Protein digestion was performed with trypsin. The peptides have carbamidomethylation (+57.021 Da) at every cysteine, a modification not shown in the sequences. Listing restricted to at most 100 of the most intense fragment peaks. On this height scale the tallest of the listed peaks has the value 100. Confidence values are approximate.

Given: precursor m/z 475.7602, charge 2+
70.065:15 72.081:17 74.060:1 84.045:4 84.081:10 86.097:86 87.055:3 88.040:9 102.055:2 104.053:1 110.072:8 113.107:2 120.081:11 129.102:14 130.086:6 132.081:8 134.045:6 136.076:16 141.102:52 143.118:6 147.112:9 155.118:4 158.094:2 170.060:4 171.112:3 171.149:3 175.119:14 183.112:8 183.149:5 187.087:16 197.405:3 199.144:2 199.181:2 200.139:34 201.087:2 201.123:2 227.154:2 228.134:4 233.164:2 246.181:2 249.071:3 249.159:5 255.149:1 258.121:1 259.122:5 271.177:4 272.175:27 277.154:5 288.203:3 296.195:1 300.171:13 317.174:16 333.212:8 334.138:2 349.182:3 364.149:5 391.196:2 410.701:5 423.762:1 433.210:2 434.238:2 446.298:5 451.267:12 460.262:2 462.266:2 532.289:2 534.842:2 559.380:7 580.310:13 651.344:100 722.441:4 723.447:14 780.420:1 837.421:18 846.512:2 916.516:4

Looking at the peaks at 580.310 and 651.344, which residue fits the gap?
With a residue mass of 71.037, alanine (A) matches the gap of 71.034.

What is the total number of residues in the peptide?
7 amino acid residues.

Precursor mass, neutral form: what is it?
Computed: 949.506 Da. Method: (m/z − 1.00728) × 2.

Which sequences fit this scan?
LWAEYLR - almost certain, 99%

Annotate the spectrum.
175.119 y1; 288.203 y2; 451.267 y3; 580.310 y4; 651.344 y5; 837.421 y6; 300.171 b2; 158.094 y1-NH3; 271.177 y2-NH3; 434.238 y3-NH3; 317.174 y5-H2O^2; 410.701 y6-NH3^2; 272.175 a2; 201.087 internal AE; 249.159 internal YL-CO; 258.121 internal WA; 277.154 internal YL; 364.149 internal AEY; 84.045 Imm-E-H2O; 86.097 Imm-L/I; 102.055 Imm-E; 136.076 Imm-Y
Another precursor seems to contribute: NLYIISVK, 2+, precursor 475.29. Ions: 147.112 y1; 228.134 b2; 246.181 y2; 333.212 y3; 391.196 b3; 446.298 y4; 559.380 y5; 722.441 y6